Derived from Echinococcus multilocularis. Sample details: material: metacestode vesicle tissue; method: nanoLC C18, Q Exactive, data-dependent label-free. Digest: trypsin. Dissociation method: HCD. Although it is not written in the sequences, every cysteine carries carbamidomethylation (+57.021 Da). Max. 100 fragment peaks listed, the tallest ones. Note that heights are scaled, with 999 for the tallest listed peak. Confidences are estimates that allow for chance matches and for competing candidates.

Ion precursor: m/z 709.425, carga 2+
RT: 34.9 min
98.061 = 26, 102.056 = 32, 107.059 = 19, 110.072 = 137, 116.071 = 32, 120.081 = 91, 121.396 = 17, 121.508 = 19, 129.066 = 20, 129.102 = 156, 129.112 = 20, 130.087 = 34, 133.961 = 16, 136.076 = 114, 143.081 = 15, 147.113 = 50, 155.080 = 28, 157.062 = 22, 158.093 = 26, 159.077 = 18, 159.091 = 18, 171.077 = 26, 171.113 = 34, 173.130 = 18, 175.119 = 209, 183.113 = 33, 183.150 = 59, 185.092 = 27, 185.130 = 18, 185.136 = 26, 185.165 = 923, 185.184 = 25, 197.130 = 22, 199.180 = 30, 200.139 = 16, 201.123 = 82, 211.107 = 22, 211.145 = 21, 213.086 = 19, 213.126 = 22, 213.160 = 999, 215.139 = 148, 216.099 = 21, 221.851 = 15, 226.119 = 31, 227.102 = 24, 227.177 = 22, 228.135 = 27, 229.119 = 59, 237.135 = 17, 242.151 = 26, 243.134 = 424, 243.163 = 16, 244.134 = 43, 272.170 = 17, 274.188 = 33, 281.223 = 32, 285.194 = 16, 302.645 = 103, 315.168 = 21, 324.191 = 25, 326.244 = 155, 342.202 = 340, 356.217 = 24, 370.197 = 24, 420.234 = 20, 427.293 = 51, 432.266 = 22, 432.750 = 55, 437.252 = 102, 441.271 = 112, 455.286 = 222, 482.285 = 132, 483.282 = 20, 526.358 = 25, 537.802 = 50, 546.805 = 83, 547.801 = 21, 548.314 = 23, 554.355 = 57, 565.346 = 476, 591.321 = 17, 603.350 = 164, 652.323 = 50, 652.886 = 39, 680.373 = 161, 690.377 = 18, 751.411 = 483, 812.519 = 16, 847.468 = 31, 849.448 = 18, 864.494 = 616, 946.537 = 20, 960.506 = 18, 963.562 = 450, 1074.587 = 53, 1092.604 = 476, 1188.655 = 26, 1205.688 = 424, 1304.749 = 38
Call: IVIEVLADKYVR
Estimated probability: 0.99
PTMs: none
Calculated monoisotopic mass: 1416.8341 Da
Share of listed intensity explained: 82%
Bond coverage: 11 of 11
Protein: Galectin carbohydrate recognition domain (EmuJ_000226500, A0A087W1R9)
Protein positions: 41-52
Organism: Echinococcus multilocularis
Measured neutral mass: 1416.835 Da
Fragment assignments: b2 (213.160), a2 (185.165), y7 (864.494), y6 (751.411), y4 (565.346), y9 (1092.604), y8 (963.562), internal-IE (243.134), y10 (1205.688), internal-VIE (342.202), b4 (455.286), y1 (175.119), y10^2+ (603.350), y5 (680.373), b3 (326.244), internal-IE-28 (215.139), y8^2+ (482.285), imm. Y (136.076), internal-VIEV (441.271), y3 (437.252), y9^2+ (546.805), internal-EV-28 (201.123), internal-EV (229.119), b5 (554.355), y7^2+ (432.750), y9-18 (1074.587), a4 (427.293), y9-18^2+ (537.802), y11^2+ (652.886), y11 (1304.749), y2 (274.188), imm. E (102.056), y7-17 (847.468), y10-17 (1188.655), y1-17 (158.093), a5 (526.358), internal-VIE-18 (324.191), y4-17 (548.314), internal-EV-18 (211.107), internal-ADK (315.168), imm. R (129.112), y8-17 (946.537), internal-LA (185.130)